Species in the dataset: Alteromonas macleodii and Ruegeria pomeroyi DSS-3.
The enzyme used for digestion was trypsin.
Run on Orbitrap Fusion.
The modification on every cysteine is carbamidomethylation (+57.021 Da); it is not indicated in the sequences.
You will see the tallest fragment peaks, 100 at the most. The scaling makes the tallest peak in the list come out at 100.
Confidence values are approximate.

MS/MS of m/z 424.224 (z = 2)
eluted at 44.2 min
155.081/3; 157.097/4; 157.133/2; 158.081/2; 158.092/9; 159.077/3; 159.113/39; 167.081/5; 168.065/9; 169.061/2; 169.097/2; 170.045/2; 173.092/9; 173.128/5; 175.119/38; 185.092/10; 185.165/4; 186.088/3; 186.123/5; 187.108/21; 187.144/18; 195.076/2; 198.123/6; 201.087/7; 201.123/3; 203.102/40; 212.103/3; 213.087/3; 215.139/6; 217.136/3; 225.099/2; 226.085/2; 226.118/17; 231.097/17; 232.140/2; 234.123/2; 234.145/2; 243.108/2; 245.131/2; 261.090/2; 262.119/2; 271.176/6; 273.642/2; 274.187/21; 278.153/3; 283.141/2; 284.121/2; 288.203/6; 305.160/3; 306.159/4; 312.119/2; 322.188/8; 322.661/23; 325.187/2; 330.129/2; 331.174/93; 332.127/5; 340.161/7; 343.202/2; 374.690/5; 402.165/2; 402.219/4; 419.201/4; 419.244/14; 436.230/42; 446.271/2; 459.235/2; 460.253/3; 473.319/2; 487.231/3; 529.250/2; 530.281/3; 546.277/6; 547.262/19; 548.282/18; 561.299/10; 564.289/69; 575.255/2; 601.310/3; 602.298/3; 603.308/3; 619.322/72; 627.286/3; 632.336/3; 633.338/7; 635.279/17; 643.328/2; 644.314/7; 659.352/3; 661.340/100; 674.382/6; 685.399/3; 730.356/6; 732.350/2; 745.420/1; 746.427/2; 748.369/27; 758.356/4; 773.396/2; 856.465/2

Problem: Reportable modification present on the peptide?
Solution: No, none.

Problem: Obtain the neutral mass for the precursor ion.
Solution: From (m/z − 1.00728) × 2 we get 846.433 Da.

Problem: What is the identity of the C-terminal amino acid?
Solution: Arginine, symbol R.

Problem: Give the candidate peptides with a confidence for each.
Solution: VSPQNFR [0.99]

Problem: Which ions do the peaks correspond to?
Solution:
  661.340 y5
  331.174 y5^2
  564.289 y4
  436.230 y3
  159.113 a2
  175.119 y1
  748.369 y6
  322.661 y5-17^2
  187.108 b2
  547.262 y4-17
  226.118 internal PQ
  185.092 internal SP
  158.092 y1-17
  322.188 y2
  644.314 y5-17
  340.161 internal PQN
  198.123 internal PQ-28
  730.356 y6-18
  546.277 y4-18
  374.690 y6^2
  167.081 internal SP-18
  157.097 internal SP-28
  419.201 y3-17
  487.231 internal PQNF
  305.160 y2-17
  234.123 internal NF-28
  262.119 internal NF
  243.108 internal QN
  169.097 b2-18

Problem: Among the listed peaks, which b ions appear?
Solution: b2.